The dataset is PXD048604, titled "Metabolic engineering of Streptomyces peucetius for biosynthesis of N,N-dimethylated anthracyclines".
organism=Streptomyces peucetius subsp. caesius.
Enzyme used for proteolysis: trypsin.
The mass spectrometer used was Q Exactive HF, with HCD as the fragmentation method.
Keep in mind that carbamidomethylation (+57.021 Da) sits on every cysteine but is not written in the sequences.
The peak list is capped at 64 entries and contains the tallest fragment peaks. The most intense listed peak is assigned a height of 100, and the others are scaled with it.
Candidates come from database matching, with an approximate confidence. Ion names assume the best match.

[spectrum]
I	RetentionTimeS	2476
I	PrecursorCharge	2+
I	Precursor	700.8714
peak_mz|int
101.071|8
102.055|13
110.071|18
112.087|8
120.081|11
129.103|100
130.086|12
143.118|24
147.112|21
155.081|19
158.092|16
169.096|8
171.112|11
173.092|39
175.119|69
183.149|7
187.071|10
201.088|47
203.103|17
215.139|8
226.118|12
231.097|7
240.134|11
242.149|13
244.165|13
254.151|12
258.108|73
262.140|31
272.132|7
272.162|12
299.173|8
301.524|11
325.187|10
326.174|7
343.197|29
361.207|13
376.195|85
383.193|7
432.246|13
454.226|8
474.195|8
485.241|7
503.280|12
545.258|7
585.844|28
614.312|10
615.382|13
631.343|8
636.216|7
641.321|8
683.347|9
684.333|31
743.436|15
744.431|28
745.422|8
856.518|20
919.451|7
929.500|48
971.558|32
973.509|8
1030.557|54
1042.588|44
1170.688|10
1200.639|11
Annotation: 147.11 (y1); 262.14 (y2); 361.21 (y3); 432.25 (y4); 503.28 (y5); 631.34 (y6); 744.43 (y7); 929.50 (y9); 1030.56 (y10); 1200.64 (y12); 201.09 (b2); 258.11 (b3); 129.10 (y1-H2O); 130.09 (y1-NH3); 343.20 (y3-H2O); 614.31 (y6-NH3); 454.23 (b5-H2O); 173.09 (a2); 242.15 (int. AAV); 254.15 (int. GLT-H2O); 272.16 (int. GLT); 299.17 (int. GQL); 101.07 (Q immonium); 102.06 (E immonium)
Sequence: AEGLTGQLQAAVDK, 99%
PTMs: none
Elemental formula: C59H101N17O22
Calculated monoisotopic mass: 1399.7307 Da
Error: -1.8 ppm
Protein's organism: Streptomyces peucetius
Residues the ladder does not order: A1-E2, G6-Q7